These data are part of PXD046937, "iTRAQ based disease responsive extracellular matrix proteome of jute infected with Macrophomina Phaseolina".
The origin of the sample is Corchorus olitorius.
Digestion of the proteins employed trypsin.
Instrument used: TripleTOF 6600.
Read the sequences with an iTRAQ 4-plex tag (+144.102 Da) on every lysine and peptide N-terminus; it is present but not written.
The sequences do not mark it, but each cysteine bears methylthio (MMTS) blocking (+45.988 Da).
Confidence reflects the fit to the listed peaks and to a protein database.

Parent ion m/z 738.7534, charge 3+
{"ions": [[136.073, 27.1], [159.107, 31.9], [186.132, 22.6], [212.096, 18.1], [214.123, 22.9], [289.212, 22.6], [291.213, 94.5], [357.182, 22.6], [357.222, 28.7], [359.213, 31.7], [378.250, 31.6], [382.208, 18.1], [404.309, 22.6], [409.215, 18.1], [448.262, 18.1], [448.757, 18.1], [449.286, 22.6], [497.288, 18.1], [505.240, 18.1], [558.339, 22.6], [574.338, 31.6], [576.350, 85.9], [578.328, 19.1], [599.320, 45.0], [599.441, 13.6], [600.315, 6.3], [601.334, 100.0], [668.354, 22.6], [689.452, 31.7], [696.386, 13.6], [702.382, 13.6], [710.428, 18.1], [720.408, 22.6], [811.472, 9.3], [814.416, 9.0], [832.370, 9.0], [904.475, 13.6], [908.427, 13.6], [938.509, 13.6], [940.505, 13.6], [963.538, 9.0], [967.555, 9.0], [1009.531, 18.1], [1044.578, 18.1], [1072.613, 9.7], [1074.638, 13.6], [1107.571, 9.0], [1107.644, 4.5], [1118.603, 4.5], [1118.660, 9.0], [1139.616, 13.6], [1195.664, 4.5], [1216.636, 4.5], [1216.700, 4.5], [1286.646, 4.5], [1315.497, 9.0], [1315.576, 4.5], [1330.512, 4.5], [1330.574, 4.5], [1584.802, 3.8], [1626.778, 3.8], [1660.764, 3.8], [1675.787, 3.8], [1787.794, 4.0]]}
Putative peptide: DVIEPLESVSVNVIPTSK [0.90]
Modified residues: only the fixed ones
Theoretical neutral mass: 2213.2398 Da
Share of listed intensity explained: 31%
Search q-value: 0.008
From protein: Photosystem II PsbP, oxygen evolving complex (COLO4_14919, A0A1R3JQA0)
Species: Corchorus olitorius
Neutral mass: 2213.238 Da
Stretches of unproven order: D1-E4, P5-L6, S8-I14, P15-T16
What each peak is: 291.213 = y1, 378.250 = y2, 558.339 = y4-H2O, 576.350 = y4, 601.334 = b4, 811.472 = b6, 940.505 = b7, 1009.531 = b8-H2O